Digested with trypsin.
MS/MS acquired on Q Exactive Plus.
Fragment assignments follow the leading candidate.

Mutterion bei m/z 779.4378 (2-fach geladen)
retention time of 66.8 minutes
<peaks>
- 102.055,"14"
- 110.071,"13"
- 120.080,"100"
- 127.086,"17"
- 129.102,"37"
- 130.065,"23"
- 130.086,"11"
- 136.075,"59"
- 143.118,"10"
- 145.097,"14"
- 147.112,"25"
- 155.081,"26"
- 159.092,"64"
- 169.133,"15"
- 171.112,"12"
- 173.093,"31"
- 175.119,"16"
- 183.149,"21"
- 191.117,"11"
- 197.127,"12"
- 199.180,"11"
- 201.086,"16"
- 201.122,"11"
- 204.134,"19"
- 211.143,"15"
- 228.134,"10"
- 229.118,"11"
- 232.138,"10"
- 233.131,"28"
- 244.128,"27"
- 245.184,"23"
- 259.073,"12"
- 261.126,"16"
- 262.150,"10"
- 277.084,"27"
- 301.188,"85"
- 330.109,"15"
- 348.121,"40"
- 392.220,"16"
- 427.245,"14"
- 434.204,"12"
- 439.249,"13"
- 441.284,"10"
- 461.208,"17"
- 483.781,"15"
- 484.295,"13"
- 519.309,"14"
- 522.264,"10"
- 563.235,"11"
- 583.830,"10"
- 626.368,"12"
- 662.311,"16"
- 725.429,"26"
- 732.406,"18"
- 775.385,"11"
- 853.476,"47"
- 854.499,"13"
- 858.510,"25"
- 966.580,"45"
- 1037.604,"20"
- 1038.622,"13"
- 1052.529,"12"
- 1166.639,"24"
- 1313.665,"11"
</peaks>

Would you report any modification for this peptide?
Yes. Mods: oxidation on M13.

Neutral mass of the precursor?
Neutral mass: 1556.861 Da; formula: (m/z − 1.00728) × 2.

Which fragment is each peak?
b9 853.476
b10 966.580
int AEM(+15.99) 348.121
b8 725.429
b12 1166.639
y2 245.184
b11 1037.604
y3 392.220
b10++ 483.781
int AEM(+15.99)-H2O 330.109
imm(E) 102.055
b11++ 519.309
b9++ 427.245
b7 626.368
b13 1313.665
b12++ 583.830
b5 441.284

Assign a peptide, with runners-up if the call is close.
KGAALNAVQIAEM(+15.99)LL
Assignment confidence: 0.99
Not ruled out: none in contention